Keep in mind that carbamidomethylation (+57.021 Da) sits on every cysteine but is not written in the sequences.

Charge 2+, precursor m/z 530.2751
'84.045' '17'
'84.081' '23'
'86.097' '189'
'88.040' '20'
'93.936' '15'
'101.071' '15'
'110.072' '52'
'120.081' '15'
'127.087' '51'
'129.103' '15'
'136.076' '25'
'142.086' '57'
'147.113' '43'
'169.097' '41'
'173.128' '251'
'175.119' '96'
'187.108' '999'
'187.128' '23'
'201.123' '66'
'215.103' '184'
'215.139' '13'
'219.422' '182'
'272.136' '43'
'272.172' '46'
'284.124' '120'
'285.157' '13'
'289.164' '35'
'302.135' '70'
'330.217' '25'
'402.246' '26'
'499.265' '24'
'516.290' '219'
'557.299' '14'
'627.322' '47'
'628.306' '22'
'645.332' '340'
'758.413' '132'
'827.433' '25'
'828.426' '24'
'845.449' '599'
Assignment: DVSLENINR (0.99)
Molecular formula: C43H74N14O17 | Calculated mass: 1058.5356 Da | Matched intensity: 84% | Cleavages seen: 7 of 8 | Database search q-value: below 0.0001 | Protein match: Leucine-rich PPR motif-containing protein, mitochondrial (bsf, Q9VJ86) | Location: 1344-1352 | Neutral mass: 1058.536 Da | Stretches of unproven order: D1-V2
Fragment ions: 84.05 (immonium E-H2O), 86.10 (immonium L/I), 88.04 (a1), 173.13 (int. SL-CO), 175.12 (y1), 187.11 (a2), 201.12 (int. SL), 215.10 (b2), 272.14 (y2-NH3), 284.12 (b3-H2O), 289.16 (y2), 302.14 (b3), 402.25 (y3), 499.27 (y4-NH3), 516.29 (y4), 627.32 (y5-H2O), 628.31 (y5-NH3), 645.33 (y5), 758.41 (y6), 827.43 (y7-H2O), 828.43 (y7-NH3), 845.45 (y7)

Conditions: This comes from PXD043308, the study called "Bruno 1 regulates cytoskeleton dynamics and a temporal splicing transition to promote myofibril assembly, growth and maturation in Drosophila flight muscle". The sample was prepared from Drosophila melanogaster. Sample details: material: flight muscle. The protease used was trypsin. The fragmentation method was HCD, and the measurements were made on Q Exactive HF.